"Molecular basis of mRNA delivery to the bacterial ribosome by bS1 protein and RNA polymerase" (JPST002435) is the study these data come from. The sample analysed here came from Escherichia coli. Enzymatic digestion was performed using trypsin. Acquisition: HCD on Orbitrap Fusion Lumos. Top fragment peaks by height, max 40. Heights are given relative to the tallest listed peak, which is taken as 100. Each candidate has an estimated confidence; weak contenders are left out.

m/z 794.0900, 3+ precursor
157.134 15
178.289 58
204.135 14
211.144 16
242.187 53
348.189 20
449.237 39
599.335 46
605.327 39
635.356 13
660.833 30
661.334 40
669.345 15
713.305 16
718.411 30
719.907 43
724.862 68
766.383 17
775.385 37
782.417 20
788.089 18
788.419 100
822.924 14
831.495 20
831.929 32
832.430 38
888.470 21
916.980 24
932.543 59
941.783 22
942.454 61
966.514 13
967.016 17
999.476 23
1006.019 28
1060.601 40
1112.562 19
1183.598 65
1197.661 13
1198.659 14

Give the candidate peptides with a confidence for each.
RLEEGLEDGLAHQTLLGVTGSGK
Probability: 0.99
Other candidates: none in contention

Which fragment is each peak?
204.135 y2, 348.189 y4, 449.237 y5, 605.327 y7, 718.411 y8, 831.495 y9, 932.543 y10, 1060.601 y11, 1197.661 y12, 599.335 y12^2+, 719.907 y15^2+, 942.454 b8, 999.476 b9, 1112.562 b10, 1183.598 b11, 660.833 b12^2+, 724.862 b13^2+, 775.385 b14^2+, 831.929 b15^2+, 888.470 b16^2+, 916.980 b17^2+, 966.514 b18^2+, 766.383 b14-18^2+, 822.924 b15-18^2+, 788.089 prec-18^3+, 788.419 prec-17^3+, 661.334 b12^2+ isotope, 832.430 b15^2+ isotope, 967.016 b18^2+ isotope, 1198.659 y12 isotope